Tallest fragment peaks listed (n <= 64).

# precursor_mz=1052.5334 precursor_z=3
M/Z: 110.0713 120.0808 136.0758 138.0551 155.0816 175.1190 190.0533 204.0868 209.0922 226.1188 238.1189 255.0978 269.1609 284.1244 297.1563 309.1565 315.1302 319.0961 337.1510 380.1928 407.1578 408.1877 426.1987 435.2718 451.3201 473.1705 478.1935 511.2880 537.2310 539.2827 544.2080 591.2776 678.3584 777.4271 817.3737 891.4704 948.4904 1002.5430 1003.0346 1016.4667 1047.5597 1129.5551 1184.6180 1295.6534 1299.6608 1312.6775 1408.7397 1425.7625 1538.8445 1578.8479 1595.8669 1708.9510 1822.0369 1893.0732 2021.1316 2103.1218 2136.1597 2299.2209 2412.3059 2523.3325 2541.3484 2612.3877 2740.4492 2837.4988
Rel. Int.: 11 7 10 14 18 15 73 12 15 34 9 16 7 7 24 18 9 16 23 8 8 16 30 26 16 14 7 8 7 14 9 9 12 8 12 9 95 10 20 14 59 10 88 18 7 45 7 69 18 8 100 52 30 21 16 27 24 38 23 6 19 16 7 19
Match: (+42.01)-M(+15.99)EPGAAELYDQALLGILQHVGNVQDFLR [very high]
PTMs: acetylation on the N-terminus and oxidation on M1; Molecular formula: C140H219N37O44S; Calculated mass: 3154.5757 Da; Cleavages seen: 25 of 27
Peaks accounted for:
ion	m/z
imm(H)	110.0713
imm(F)	120.0808
imm(Y)	136.0758
int. PG	155.0816
y_1+	175.1190
b_1+	190.0533
int. PGA	226.1188
b_2-CH4SO+	255.0978
int. EPG	284.1244
int. PGAA	297.1563
int. DQA	315.1302
b_2+	319.0961
int. YDQ	407.1578
int. PGAAE	426.1987
y_3+	435.2718
b_4+	473.1705
int. YDQA	478.1935
int. PGAAEL	539.2827
b_5+	544.2080
y_5+	678.3584
y_6+	777.4271
y_7+	891.4704
y_8+	948.4904
y_9+	1047.5597
y_10+	1184.6180
y_11-NH3+	1295.6534
y_11+	1312.6775
y_12-NH3+	1408.7397
y_12+	1425.7625
y_13+	1538.8445
y_14-NH3+	1578.8479
y_14+	1595.8669
y_15+	1708.9510
y_16+	1822.0369
y_17+	1893.0732
y_18+	2021.1316
y_19+	2136.1597
y_20+	2299.2209
y_21+	2412.3059
y_22-H2O+	2523.3325
y_22+	2541.3484
y_23+	2612.3877
y_25+	2740.4492
y_26+	2837.4988

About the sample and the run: The biological source of the sample is Rattus norvegicus. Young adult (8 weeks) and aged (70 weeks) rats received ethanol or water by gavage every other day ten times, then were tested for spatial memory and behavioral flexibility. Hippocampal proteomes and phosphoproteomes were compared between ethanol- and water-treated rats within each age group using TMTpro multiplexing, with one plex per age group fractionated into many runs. Experimental condition: material: hippocampus; time: young adult (8 weeks old at start); tmt mix: ethanol gavage and water gavage rats; fraction: 5. Protein cleavage by trypsin. Spectra were acquired on Q Exactive HF.